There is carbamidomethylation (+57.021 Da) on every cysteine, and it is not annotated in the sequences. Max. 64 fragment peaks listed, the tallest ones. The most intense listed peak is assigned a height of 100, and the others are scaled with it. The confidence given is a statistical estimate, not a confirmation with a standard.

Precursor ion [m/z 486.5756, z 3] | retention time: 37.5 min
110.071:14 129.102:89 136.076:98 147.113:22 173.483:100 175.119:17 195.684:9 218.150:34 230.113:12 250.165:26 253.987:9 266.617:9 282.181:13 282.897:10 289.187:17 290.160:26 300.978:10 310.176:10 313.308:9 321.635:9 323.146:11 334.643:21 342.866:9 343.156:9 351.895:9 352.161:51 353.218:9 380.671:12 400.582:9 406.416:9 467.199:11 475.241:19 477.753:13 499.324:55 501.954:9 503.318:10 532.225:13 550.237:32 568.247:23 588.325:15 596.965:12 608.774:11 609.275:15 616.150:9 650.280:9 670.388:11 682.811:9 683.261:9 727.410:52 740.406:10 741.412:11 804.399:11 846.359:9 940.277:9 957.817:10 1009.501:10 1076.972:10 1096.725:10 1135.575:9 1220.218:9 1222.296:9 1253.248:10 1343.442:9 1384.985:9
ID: GQHGSTYGGNPLAAK - high
Modifications: none
Chemical formula: C62H96N20O21
Calculated mass: 1456.7059 Da
Error: -0.6 ppm
Bonds covered: 9 of 14
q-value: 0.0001
Residues the ladder does not order: G1-H3, G4-S5, G9-N10, P11-L12
Assigned peaks: immonium H at 110.07, y1-H2O at 129.10, immonium Y at 136.08, y1 at 147.11, y2 at 218.15, y5²⁺ at 250.17, int. PLA at 282.18, y3 at 289.19, b3 at 323.15, int. PLAA at 353.22, b5 at 467.20, y5 at 499.32, b6-H2O at 550.24, b6 at 568.25, y7 at 670.39, y8 at 727.41, y12 at 1135.58

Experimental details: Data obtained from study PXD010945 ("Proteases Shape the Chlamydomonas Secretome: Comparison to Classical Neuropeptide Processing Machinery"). The sample originates from Chlamydomonas reinhardtii. Sample conditions: material: soluble secretome of mating gametes; extract: SDS-PAGE gel slice, tryptic digest. For digestion, trypsin was used. The measurements used Orbitrap Fusion as the mass spectrometer and HCD for fragmentation.